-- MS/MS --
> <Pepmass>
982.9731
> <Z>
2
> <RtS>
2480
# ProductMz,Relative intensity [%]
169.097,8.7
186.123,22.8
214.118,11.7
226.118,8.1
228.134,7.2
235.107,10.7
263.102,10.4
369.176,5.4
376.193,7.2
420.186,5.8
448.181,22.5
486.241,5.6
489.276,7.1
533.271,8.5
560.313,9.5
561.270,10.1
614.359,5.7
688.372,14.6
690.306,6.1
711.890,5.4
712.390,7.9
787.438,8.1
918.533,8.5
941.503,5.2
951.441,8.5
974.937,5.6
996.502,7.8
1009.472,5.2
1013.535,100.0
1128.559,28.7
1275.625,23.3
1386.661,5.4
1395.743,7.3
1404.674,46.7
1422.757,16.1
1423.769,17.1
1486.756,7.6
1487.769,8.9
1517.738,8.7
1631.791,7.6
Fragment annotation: int VQ (228.134); a2 (235.107); b2 (263.102); y3 (376.193); a5 (420.186); b5 (448.181); y4 (489.276); a6 (533.271); y5 (560.313); b6 (561.270); y6 (688.372); b7 (690.306); y7 (787.438); y9-NH3 (996.502); y9 (1013.535); y10 (1128.559); y11 (1275.625); y12-H2O (1386.661); y12 (1404.674); y13 (1517.738); y15 (1631.791)
Suggested sequence: DFAGGIEFDPEVQALNSR
Probability correct: 99%
Elemental formula: C86H129N23O30 | Calculated mass: 1963.9276 Da | Explained intensity: 68% | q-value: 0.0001 | Order not fixed by the main ion series: D1-F2, P10-E11, N16-R18

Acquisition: In terms of species, the sample is from Nicotiana benthamiana. Conditions of this sample: material: leaf; treatment: biotin labelling; extract: streptavidin enrichment of biotinylated proteins. The proteins had been digested by trypsin. The peptide ions were fragmented by HCD; the mass spectrometer was Q Exactive.